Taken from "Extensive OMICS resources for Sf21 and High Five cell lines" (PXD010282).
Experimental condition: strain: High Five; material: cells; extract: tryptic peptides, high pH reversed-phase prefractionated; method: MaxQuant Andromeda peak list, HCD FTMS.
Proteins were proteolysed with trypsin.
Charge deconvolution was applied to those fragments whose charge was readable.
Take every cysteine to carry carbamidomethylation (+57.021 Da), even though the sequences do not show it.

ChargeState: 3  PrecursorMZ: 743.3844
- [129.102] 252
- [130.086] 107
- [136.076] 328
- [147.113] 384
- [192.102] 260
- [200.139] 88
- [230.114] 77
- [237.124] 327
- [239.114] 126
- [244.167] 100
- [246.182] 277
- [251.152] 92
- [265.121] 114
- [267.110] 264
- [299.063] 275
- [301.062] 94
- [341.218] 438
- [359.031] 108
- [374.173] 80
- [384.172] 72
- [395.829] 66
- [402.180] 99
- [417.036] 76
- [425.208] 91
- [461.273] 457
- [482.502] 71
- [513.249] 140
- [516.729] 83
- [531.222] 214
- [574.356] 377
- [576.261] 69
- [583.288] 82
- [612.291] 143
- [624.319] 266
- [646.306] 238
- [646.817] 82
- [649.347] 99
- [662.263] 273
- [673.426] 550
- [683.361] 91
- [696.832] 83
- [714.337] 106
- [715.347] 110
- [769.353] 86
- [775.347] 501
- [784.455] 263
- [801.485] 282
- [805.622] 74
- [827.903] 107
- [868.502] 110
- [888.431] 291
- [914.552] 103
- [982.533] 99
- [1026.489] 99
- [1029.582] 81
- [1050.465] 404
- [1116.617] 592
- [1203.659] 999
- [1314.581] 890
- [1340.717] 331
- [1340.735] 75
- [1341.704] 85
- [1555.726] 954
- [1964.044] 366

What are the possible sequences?
YTHEMILHSSDIQVLSQVK
Certainty: almost certain, 99%

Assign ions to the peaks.
147.113 is y1+ +K; 246.182 is y2+ +V; 461.273 is y4+ +SQ; 574.356 is y5+ +L; 673.426 is y6+ +V; 801.485 is y7+ +Q; 1116.617 is y10+ +SDI; 1203.659 is y11+ +S; 1340.717 is y12+ +H; 1964.044 is y17+; 265.121 is b2+ +YT; 402.180 is b3+ +H; 531.222 is b4+ +E; 662.263 is b5+ +M; 775.347 is b6+ +I; 888.431 is b7+ +L; 513.249 is b8++ +H; 1314.581 is b11+ +SSD; 714.337 is b12++ +I; 1555.726 is b13+ +Q; 827.903 is b14++ +V; 129.102 is y1-H2O+; 130.086 is y1-NH3+; 784.455 is y7-NH3+; 384.172 is b3-H2O+; 769.353 is b13-H2O++; 237.124 is a2+; 239.114 is internal TH; 251.152 is internal LH; 267.110 is internal HE; 341.218 is internal IQV; 374.173 is internal EMI; 136.076 is Y immonium

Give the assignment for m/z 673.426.
The peak at m/z 673.426 belongs to y6+, i.e. the last 6 residues (VLSQVK), charge 1+.

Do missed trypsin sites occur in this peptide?
No, none.

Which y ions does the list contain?
y1, y2, y4, y5, y6, y7, y10, y11, y12 and y17.

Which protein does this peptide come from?
Nucleoprotein TPR (LOC113495827, A0A7E5VQQ7, Trichoplusia ni), residues 1091 to 1109.